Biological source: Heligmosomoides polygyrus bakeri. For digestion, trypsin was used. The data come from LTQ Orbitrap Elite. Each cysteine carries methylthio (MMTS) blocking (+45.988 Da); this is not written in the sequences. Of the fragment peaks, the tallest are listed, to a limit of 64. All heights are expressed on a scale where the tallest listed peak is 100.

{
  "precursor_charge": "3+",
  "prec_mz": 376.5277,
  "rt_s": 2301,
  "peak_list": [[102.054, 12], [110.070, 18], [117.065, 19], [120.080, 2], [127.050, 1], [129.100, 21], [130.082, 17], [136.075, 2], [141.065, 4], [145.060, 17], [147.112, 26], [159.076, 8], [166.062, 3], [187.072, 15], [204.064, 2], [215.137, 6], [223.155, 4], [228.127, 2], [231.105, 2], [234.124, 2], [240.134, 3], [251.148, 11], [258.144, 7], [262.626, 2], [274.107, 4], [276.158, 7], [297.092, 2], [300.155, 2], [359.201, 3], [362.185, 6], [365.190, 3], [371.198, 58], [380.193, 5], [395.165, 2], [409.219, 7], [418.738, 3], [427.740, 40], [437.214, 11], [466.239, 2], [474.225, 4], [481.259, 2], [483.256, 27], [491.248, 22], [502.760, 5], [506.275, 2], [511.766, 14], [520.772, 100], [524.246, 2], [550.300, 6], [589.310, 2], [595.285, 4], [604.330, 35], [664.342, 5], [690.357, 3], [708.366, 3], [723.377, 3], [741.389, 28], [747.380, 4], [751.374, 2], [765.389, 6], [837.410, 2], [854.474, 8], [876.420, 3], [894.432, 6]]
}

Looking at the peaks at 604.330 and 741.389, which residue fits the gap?
The gap is 137.059, which matches histidine (H), residue mass 137.059.

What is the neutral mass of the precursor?
1126.561 Da. Working: subtract the proton mass 1.00728 from the m/z, then multiply by 3.

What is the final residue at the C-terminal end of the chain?
It is lysine (K).

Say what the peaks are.
- y1 +K, 147.112
- y2 +E, 276.158
- y4 +NT, 491.248
- y5 +L, 604.330
- y6 +H, 741.389
- y6++, 371.198
- y7 +L, 854.474
- y7++, 427.740
- y9++ +GE, 520.772
- b2 +SG, 145.060
- b3 +E, 274.107
- b5 +LH, 524.246
- b5++, 262.626
- b7 +LN, 751.374
- y2-H2O, 258.144
- y4-NH3, 474.225
- y6-H2O, 723.377
- y7-H2O++, 418.738
- y8-H2O++, 483.256
- y9-H2O++, 511.766
- b2-H2O, 127.050
- a2, 117.065
- GE-CO internal, 159.076
- GE internal, 187.072
- LH-CO internal, 223.155
- LH internal, 251.148
- GEL internal, 300.155
- ELH-H2O internal, 362.185
- ELH internal, 380.193
- GELH internal, 437.214
- HLNT internal, 466.239
- E immonium, 102.054
- H immonium, 110.070

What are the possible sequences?
SGELHLNTEK
Reliability: 0.99

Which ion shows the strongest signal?
The peak at m/z 520.772 is the ion y9++, which here means the last 9 residues (GELHLNTEK), charge 2+.

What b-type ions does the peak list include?
b2, b3, b5 and b7.